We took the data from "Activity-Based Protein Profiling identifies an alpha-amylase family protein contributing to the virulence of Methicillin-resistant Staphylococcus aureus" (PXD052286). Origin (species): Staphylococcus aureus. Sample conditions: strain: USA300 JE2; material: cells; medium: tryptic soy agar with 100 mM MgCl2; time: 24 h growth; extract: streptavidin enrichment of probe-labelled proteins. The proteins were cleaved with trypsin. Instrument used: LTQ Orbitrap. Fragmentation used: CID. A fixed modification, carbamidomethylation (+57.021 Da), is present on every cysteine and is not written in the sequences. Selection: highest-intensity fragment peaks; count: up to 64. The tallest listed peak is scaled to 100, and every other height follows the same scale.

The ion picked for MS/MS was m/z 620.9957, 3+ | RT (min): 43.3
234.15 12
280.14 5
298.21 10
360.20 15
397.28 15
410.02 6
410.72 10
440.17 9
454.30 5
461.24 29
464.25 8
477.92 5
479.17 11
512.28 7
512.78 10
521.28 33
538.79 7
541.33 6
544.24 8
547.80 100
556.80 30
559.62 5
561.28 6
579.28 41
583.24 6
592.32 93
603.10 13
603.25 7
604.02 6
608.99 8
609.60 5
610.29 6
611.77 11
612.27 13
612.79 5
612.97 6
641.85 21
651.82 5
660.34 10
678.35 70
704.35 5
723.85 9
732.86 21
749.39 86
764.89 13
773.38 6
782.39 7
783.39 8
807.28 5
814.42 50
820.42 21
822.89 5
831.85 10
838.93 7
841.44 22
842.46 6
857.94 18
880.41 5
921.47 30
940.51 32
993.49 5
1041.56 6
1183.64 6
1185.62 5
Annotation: y2 = 234.15, b3 = 298.21, b4 = 397.28, y8²⁺ = 410.72, b5 = 454.30, y9²⁺ = 461.24, y4 = 464.25, b6 = 541.33, y18³⁺ = 559.62, y5-H2O = 561.28, y5 = 579.28, y14-H2O²⁺ = 651.82, y6-H2O = 660.34, y6 = 678.35, y15²⁺ = 704.35, y16-H2O²⁺ = 723.85, y16²⁺ = 732.86, y7 = 749.39, y17-H2O²⁺ = 773.38, y17²⁺ = 782.39, y8 = 820.42, y18²⁺ = 838.93, b10 = 841.44, y9 = 921.47, b11 = 940.51, b12 = 1041.56, b14 = 1183.64
ID: IAIVGSGN[Deamidated]GAVTAAVDMVSK
How sure: 95%
Could also be: nothing close
PTMs: deamidation on N8
Molecular formula: C79H137N21O28S
Intensity explained: 46%
Cleavages seen: 13 of 19
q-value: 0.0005
Residues the ladder does not order: I1-A2, G7-A10, M17-V18, S19-K20